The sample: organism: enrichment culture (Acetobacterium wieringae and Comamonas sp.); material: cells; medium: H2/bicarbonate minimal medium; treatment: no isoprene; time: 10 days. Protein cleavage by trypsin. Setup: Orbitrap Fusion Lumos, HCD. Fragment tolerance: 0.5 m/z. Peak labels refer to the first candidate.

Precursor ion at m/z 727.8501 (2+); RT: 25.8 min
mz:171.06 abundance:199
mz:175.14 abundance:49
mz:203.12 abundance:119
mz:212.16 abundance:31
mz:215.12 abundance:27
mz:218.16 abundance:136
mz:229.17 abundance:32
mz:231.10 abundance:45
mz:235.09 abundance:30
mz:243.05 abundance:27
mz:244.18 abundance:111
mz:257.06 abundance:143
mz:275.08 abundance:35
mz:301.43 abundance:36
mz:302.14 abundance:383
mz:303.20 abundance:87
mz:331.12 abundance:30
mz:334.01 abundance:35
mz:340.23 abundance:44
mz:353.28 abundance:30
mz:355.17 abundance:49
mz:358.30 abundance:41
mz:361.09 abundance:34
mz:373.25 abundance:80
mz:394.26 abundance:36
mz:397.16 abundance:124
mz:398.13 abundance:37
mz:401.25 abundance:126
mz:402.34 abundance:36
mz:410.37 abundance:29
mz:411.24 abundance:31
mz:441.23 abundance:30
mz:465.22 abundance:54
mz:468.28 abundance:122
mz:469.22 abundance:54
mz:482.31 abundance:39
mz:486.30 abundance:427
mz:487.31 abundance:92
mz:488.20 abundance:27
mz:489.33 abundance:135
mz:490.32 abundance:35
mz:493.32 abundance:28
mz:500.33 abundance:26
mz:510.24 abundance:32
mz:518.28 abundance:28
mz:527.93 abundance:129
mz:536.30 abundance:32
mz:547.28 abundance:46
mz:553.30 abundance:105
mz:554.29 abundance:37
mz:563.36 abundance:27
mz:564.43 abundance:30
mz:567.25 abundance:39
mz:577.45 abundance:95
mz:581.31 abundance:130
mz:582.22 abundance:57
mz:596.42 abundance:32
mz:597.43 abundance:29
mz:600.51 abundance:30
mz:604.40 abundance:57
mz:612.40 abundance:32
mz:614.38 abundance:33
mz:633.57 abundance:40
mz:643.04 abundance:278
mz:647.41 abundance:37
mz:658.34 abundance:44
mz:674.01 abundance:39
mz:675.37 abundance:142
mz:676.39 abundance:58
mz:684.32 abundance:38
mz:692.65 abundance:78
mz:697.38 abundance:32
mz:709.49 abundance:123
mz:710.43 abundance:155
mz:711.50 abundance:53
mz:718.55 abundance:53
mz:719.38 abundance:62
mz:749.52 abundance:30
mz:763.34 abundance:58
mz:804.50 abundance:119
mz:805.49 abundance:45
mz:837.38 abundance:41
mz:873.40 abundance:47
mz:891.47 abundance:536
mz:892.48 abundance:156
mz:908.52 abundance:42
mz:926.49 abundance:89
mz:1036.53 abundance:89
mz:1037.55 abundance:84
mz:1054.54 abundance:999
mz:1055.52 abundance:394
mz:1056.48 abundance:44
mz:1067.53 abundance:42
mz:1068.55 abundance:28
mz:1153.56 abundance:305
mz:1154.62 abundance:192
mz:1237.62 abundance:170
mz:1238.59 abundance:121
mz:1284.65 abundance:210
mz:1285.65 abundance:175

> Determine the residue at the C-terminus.
Lysine [K].

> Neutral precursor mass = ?
The neutral mass is 1453.686 Da, from (m/z − 1.00728) × 2.

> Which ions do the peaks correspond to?
1054.54 (y9), 891.47 (y8), 1055.52 (y9+i), 302.14 (b3), 1153.56 (y10), 643.04 (y11^2), 1284.65 (y11), 171.06 (b2), 1154.62 (y10+i), 1285.65 (y11+i), 1237.62 (b11), 892.48 (y8+i), 675.37 (y6), 218.16 (y2), 489.33 (y4), 527.93 (y9^2), 401.25 (b4), 1238.59 (b11+i), 804.50 (y7), 577.45 (y10^2), 1036.53 (y9-H2O), 373.25 (a4), 676.39 (y6+i), 604.40 (y5), 873.40 (y8-H2O), 805.49 (y7+i), 658.34 (y6-NH3), 402.34 (b4+i), 490.32 (y4+i), 536.30 (a5), 564.43 (b5)

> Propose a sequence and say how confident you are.
AVMVYSEADRDAK (99%)

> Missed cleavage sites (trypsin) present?
Yes: after R10 (1 in all).

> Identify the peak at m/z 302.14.
The annotation at m/z 302.14 is b3, which stands for the first 3 residues (AVM), charge 1+.

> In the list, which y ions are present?
y2, y4, y5, y6, y7, y8, y9, y10 and y11.